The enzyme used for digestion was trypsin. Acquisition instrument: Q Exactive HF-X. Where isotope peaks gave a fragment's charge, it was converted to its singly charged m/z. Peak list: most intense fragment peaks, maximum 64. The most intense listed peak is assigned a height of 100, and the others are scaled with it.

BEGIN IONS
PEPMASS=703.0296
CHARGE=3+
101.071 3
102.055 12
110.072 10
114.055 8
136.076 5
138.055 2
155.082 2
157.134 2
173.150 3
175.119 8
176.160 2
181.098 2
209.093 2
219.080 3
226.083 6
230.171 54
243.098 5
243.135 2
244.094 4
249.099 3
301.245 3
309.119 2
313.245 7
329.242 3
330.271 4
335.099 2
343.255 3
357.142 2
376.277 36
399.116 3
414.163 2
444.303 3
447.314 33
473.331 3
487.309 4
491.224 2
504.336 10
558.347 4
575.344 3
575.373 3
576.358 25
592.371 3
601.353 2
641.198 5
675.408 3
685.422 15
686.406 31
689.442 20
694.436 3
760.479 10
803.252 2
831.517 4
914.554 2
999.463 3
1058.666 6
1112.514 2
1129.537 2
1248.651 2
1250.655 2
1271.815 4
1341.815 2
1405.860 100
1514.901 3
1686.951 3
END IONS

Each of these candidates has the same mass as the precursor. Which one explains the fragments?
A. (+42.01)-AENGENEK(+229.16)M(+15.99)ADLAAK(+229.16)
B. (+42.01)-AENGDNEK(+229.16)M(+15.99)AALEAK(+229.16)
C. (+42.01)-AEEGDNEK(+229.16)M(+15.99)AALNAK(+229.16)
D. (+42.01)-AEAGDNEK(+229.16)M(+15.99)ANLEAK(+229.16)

B: (+42.01)-AENGDNEK(+229.16)M(+15.99)AALEAK(+229.16). The number of matched b and y ions is 6 for A, 11 for B, 4 for C and 6 for D.

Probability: 0.99
Identified fragments: 376.277 -> y1, 447.314 -> y2, 576.358 -> y3, 689.442 -> y4, 760.479 -> y5, 831.517 -> y6, 114.055 -> b1, 243.098 -> b2, 357.142 -> b3, 414.163 -> b4, 1129.537 -> b8, 558.347 -> y3-H2O, 914.554 -> y7-CH4SO, 1271.815 -> y8-CH4SO, 1514.901 -> y10-CH4SO, 1686.951 -> y12-CH4SO, 1112.514 -> b8-NH3, 601.353 -> int(NEK(+229.16)), 102.055 -> Imm-E, 230.171 -> cleaved tag